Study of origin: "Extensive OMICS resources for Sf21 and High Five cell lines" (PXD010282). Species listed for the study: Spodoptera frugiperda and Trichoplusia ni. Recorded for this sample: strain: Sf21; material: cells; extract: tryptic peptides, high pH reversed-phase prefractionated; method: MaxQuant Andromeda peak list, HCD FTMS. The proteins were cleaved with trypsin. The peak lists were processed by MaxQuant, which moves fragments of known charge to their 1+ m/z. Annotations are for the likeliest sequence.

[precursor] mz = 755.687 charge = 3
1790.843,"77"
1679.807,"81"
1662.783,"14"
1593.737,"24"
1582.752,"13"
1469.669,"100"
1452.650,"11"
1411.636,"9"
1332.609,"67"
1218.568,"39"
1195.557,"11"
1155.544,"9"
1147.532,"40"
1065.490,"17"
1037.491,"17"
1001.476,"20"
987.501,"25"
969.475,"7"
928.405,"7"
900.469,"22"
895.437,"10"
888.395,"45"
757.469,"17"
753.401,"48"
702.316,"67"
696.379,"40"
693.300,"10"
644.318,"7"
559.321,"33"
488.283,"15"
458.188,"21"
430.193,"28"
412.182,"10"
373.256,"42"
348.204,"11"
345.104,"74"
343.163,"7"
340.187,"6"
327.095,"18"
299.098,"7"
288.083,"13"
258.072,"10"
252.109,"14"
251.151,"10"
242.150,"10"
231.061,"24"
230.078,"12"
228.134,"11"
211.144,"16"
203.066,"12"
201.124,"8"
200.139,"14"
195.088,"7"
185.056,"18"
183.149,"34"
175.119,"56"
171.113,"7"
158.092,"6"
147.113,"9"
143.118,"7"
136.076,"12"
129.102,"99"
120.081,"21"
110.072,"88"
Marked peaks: 175.119: y1 +R | 373.256: y3 +VV | 488.283: y4 +D | 559.321: y5 +A | 696.379: y6 +H | 753.401: y7 +G | 900.469: y8 +F | 987.501: y9 +S | 1147.532: y10 +C[Carbamidomethyl] | 1218.568: y11 +A | 1332.609: y12 +N | 1469.669: y13 +H | 1582.752: y14 +L | 1679.807: y15 +P | 231.061: b2 +DD | 288.083: b3 +G | 345.104: b4 +G | 458.188: b5 +L | 158.092: y1-NH3 | 1452.650: y13-NH3 | 1662.783: y15-NH3 | 1790.843: y16-NH3 | 895.437: y16-H2O^2 | 327.095: b4-H2O | 203.066: a2 | 430.193: a5 | 143.118: int. GL-CO | 171.113: int. GL | 183.149: int. PL-CO | 195.088: int. GH | 211.144: int. PL | 228.134: int. GGL | 230.078: int. DGG | 242.150: int. LQ | 251.151: int. LH | 252.109: int. HN | 343.163: int. DGGL | 348.204: int. PLH | 110.072: Imm-H | 120.081: Imm-F
Match: DDGGLQPLHNAC[Carbamidomethyl]SFGHADVVR
Confidence in the match: high, 99%
PTMs: carbamidomethylation on C12; Monoisotopic mass: 2264.0393 Da; Cleavages seen: 18 of 20; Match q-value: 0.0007; Residues whose order the peaks leave open: none